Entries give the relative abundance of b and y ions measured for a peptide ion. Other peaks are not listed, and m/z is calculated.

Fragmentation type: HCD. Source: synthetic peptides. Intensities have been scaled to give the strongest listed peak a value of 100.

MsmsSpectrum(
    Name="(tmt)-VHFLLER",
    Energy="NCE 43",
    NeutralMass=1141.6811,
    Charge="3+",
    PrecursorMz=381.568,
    mzs=[175.119, 233.652, 304.162, 329.239, 417.246, 466.298, 530.330, 613.366, 677.398],
    intensities=[48, 6, 9, 100, 21, 36, 17, 1, 5],
    assignment=["y(1)", "b(2)^2", "y(2)", "b(1)", "y(3)", "b(2)", "y(4)", "b(3)", "y(5)"]
)

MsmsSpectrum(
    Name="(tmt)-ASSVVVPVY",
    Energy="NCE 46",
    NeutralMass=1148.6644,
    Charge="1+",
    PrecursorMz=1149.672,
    mzs=[301.207, 388.239, 475.271, 574.340, 673.408],
    intensities=[20, 36, 100, 32, 5],
    assignment=["b(1)", "b(2)", "b(3)", "b(4)", "b(5)"]
)

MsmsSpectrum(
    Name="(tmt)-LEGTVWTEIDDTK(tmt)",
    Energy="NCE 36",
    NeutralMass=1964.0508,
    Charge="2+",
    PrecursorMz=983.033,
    mzs=[343.254, 376.276, 472.297, 477.323, 529.318, 592.350, 630.366, 707.377, 729.434, 820.461, 915.514, 949.504, 1016.561, 1050.552, 1145.604, 1236.631, 1258.688, 1335.699, 1373.715, 1436.747, 1488.742, 1493.769, 1589.790, 1622.811],
    intensities=[33, 26, 39, 100, 15, 49, 52, 21, 51, 17, 22, 13, 10, 25, 19, 28, 7, 10, 14, 4, 19, 11, 3, 8],
    assignment=["b(1)", "y(1)", "b(2)", "y(2)", "b(3)", "y(3)", "b(4)", "y(4)", "b(5)", "y(5)", "b(6)", "y(6)", "b(7)", "y(7)", "b(8)", "y(8)", "b(9)", "y(9)", "b(10)", "y(10)", "b(11)", "y(11)", "b(12)", "y(12)"]
)

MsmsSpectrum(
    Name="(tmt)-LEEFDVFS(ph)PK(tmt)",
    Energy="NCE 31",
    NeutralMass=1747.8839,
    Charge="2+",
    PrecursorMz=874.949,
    mzs=[343.254, 376.276, 472.297, 473.328, 601.339, 748.408, 863.435, 962.503, 1109.572],
    intensities=[18, 17, 18, 100, 21, 9, 49, 16, 7],
    assignment=["b(1)", "y(1)", "b(2)", "y(2)", "b(3)", "b(4)", "b(5)", "b(6)", "b(7)"]
)

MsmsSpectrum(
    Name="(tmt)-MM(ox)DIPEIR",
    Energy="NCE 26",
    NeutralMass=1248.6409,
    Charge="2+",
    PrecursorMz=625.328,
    mzs=[175.119, 288.203, 361.211, 508.246, 514.298, 623.273, 627.382, 736.357, 742.409, 889.445, 962.452, 1075.536],
    intensities=[17, 100, 6, 1, 7, 62, 82, 19, 3, 3, 63, 8],
    assignment=["y(1)", "y(2)", "b(1)", "b(2)", "y(4)", "b(3)", "y(5)", "b(4)", "y(6)", "y(7)", "b(6)", "b(7)"]
)

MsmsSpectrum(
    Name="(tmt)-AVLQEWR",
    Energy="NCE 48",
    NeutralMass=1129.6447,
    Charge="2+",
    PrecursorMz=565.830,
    mzs=[175.119, 301.207, 361.198, 400.276, 490.241, 513.360, 618.299, 641.418, 731.383, 770.461, 830.452],
    intensities=[68, 100, 47, 86, 2, 42, 3, 15, 3, 3, 2],
    assignment=["y(1)", "b(1)", "y(2)", "b(2)", "y(3)", "b(3)", "y(4)", "b(4)", "y(5)", "b(5)", "y(6)"]
)

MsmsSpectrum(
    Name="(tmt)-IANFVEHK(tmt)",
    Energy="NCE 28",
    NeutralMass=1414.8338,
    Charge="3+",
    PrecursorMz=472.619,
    mzs=[257.171, 321.692, 343.254, 371.226, 376.276, 414.291, 444.761, 513.335, 520.790, 528.334, 537.301, 642.377, 675.403, 741.446, 774.471, 903.514],
    intensities=[80, 28, 5, 8, 64, 4, 4, 75, 15, 65, 3, 70, 100, 6, 31, 34],
    assignment=["y(2)^2", "y(3)^2", "b(1)", "y(4)^2", "y(1)", "b(2)", "y(5)^2", "y(2)", "b(7)^2", "b(3)", "y(7)^2", "y(3)", "b(4)", "y(4)", "b(5)", "b(6)"]
)

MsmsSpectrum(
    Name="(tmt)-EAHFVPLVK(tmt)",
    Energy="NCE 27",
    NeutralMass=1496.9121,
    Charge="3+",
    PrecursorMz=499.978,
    mzs=[284.158, 343.244, 357.692, 359.213, 376.276, 392.778, 407.226, 430.250, 455.753, 475.344, 512.295, 567.309, 588.428, 685.481, 714.377, 784.549, 813.446],
    intensities=[34, 82, 100, 1, 17, 4, 46, 3, 3, 33, 3, 32, 13, 92, 19, 3, 31],
    assignment=["b(3)^2", "y(4)^2", "b(4)^2", "b(1)", "y(1)", "y(5)^2", "b(5)^2", "b(2)", "b(6)^2", "y(2)", "b(7)^2", "b(3)", "y(3)", "y(4)", "b(4)", "y(5)", "b(5)"]
)

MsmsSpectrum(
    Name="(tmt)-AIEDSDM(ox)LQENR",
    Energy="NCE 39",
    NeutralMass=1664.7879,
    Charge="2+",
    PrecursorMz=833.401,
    mzs=[175.119, 289.162, 301.207, 414.291, 418.204, 543.334, 546.263, 658.361, 659.347, 745.393, 806.383, 860.420, 1007.455, 1008.441, 1120.539],
    intensities=[42, 64, 100, 40, 8, 27, 8, 57, 19, 9, 5, 55, 6, 4, 1],
    assignment=["y(1)", "y(2)", "b(1)", "b(2)", "y(3)", "b(3)", "y(4)", "b(4)", "y(5)", "b(5)", "y(6)", "b(6)", "b(7)", "y(8)", "b(8)"]
)

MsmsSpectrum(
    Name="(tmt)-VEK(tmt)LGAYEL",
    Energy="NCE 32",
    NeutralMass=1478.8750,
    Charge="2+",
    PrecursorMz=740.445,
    mzs=[261.145, 329.239, 424.208, 458.281, 464.815, 493.326, 528.845, 610.376, 674.897, 815.539, 928.623, 985.645, 1022.608, 1056.682, 1151.651, 1219.745],
    intensities=[2, 16, 2, 13, 18, 19, 45, 53, 100, 3, 2, 2, 4, 3, 6, 1],
    assignment=["y(2)", "b(1)", "y(3)", "b(2)", "b(4)^2", "b(5)^2", "b(6)^2", "b(7)^2", "b(8)^2", "b(3)", "b(4)", "b(5)", "y(7)", "b(6)", "y(8)", "b(7)"]
)

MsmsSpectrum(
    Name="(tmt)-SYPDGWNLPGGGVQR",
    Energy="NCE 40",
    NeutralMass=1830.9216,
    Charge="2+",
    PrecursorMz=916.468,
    mzs=[175.119, 303.178, 317.202, 402.246, 459.267, 480.266, 516.289, 573.310, 577.318, 670.363, 692.345, 749.367, 783.447, 897.490, 935.446, 1049.489, 1083.569, 1140.591, 1162.573, 1255.618, 1352.671, 1515.734, 1657.817],
    intensities=[35, 5, 100, 2, 4, 45, 5, 6, 2, 52, 36, 17, 13, 10, 8, 23, 5, 63, 4, 4, 17, 4, 3],
    assignment=["y(1)", "y(2)", "b(1)", "y(3)", "y(4)", "b(2)", "y(5)", "y(6)", "b(3)", "y(7)", "b(4)", "b(5)", "y(8)", "y(9)", "b(6)", "b(7)", "y(10)", "y(11)", "b(8)", "y(12)", "y(13)", "y(14)", "b(14)"]
)

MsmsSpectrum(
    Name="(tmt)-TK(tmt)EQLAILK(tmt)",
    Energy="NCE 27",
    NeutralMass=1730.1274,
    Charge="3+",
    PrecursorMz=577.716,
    mzs=[376.276, 409.263, 473.292, 489.360, 529.834, 565.353, 602.444, 621.895, 673.481, 678.437, 700.966, 786.565, 914.624],
    intensities=[23, 27, 26, 37, 68, 100, 34, 67, 34, 32, 7, 13, 9],
    assignment=["y(1)", "b(3)^2", "b(4)^2", "y(2)", "b(5)^2", "b(6)^2", "y(3)", "b(7)^2", "y(4)", "b(8)^2", "y(8)^2", "y(5)", "y(6)"]
)